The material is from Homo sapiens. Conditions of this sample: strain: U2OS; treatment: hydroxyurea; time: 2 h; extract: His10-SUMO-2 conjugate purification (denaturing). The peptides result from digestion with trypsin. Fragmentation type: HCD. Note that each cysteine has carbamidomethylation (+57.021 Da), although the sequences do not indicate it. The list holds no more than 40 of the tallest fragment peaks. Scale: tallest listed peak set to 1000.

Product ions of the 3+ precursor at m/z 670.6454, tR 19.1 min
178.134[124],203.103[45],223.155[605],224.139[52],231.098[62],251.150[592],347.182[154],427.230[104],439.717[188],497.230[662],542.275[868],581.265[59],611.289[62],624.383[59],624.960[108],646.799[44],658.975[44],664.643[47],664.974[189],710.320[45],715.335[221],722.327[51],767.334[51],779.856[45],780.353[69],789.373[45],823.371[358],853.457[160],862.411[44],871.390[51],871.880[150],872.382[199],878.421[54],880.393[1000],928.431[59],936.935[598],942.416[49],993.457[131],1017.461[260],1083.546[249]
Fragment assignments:
y6: 722.33
y7 +R: 878.42
y7(2+): 439.72
y8 +D: 993.46
y8(2+): 497.23
y10(2+) +LD: 611.29
y11(2+) +A: 646.80
y12(2+) +H: 715.34
y13(2+) +E: 779.86
y14(2+) +S: 823.37
y15(2+) +N: 880.39
y16(2+) +L: 936.94
y16(3+): 624.96
b2 +HL: 251.15
b5 +NSE: 581.27
b7 +HA: 789.37
b9 +LD: 1017.46
y15-H2O(2+): 871.39
y15-NH3(2+): 871.88
y16-NH3(2+): 928.43
b3-H2O: 347.18
a2: 223.16
prec-H2O(3+): 664.64
prec-NH3(3+): 664.97
y13(2+) iso1: 780.35
y15-NH3(2+) iso1: 872.38
Sequence: HLNSEHALDDRSTAQCR, probability 0.99
Mods: only the fixed ones | Molecular formula: C79H128N30O30S | Calculated mass: 2008.9133 Da | Precursor mass error: +0.5 ppm | Matched intensity: 75% | Protein match: Forkhead box protein P1 (FOXP1, Q9H334) | Protein's organism: Homo sapiens | Neutral mass: 2008.914 Da | Stretches of unproven order: L8-D9, S12-R17